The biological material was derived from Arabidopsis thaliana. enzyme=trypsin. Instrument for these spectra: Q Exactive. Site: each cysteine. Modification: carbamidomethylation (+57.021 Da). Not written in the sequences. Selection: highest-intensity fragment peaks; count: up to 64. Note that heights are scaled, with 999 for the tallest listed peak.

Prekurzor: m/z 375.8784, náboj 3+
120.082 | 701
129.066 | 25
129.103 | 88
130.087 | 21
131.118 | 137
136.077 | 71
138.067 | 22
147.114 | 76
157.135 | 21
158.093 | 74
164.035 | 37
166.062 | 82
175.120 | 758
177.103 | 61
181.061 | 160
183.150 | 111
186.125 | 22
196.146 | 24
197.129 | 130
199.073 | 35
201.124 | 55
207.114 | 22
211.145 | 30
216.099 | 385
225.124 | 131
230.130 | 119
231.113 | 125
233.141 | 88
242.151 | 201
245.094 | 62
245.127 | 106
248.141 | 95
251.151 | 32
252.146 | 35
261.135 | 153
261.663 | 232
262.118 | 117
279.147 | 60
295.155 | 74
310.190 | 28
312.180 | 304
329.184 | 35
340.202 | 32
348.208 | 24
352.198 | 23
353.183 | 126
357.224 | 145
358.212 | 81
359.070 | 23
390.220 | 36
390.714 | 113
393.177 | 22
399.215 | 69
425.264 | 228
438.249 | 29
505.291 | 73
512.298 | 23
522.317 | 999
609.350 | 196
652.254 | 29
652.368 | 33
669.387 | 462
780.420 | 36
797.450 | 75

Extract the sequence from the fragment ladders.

At charge 3+, a precursor m/z of 375.8784 gives a neutral mass of 1124.613 Da.

In the y series, reading runs from the C-terminus and begins at water plus a proton (19.018):
y1 175.120: +156.102 = R
y2 312.180: +137.060 = H
y3 425.264: +113.084 = L/I
y4 522.317: +97.053 = P
y5 669.387: +147.070 = F
y6 797.450: +128.063 = Q
From the last y ion up to MH+: 328.17 = a stretch that the mass alone does not identify

b-ion series, N-terminus onward, starting at 1.007 (a proton):
b2 216.099: +215.092 = maybe N + T, or Q + S; order not shown
b3 329.184: +113.085 = L/I

Combined: <215.092>LQFPLHR. These steps give only the mass of each gap. Each L may be isoleucine.

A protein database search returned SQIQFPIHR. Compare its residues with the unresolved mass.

215.092 Da is SQ, whose residues add up to 215.091.
Calculated mass 1124.609 Da; observed 1124.613 Da.

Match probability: 99%
Fragment ions: 175.120 (y1) | 312.180 (y2) | 425.264 (y3) | 522.317 (y4) | 261.663 (y4 2+) | 669.387 (y5) | 797.450 (y6) | 216.099 (b2) | 329.184 (b3) | 158.093 (y1-NH3) | 295.155 (y2-NH3) | 505.291 (y4-NH3) | 780.420 (y6-NH3) | 390.714 (y6-NH3 2+) | 199.073 (b2-NH3) | 183.150 (int. PI-CO) | 211.145 (int. PI) | 242.151 (int. QI) | 251.151 (int. IH) | 348.208 (int. PIH) | 358.212 (int. FPI) | 120.082 (immonium F)